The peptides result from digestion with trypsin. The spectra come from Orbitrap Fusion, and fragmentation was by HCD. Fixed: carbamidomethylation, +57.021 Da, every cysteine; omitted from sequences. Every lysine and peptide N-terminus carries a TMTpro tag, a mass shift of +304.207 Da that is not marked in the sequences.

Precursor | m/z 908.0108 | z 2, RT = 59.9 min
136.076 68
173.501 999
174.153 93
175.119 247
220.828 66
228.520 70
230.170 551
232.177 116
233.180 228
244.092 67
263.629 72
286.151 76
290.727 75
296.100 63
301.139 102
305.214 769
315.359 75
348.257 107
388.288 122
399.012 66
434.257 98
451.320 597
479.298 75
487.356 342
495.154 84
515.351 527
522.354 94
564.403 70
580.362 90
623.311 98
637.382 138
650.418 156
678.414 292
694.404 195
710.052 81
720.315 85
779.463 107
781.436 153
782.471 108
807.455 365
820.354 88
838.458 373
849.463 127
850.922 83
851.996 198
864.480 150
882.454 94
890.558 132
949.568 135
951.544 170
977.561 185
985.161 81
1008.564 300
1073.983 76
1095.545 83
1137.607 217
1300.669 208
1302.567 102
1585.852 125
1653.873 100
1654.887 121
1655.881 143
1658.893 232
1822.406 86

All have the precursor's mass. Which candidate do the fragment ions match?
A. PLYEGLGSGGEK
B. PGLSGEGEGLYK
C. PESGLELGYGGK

Option A, PLYEGLGSGGEK. Looking at matched b and y ions, we get 15 for A, 1 for B and 1 for C.

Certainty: 99%
Peaks accounted for: 136.076 immonium Y, 244.092 int(GGE), 305.214 intact tag, 451.320 y1+, 487.356 a2+, 515.351 b2+, 580.362 y2+, 637.382 y3+, 650.418 a3+, 678.414 b3+, 694.404 y4+, 779.463 a4+, 781.436 y5+, 807.455 b4+, 838.458 y6+, 864.480 b5+, 949.568 a6+, 951.544 y7+, 977.561 b6+, 1008.564 y8+, 1137.607 y9+, 1300.669 y10+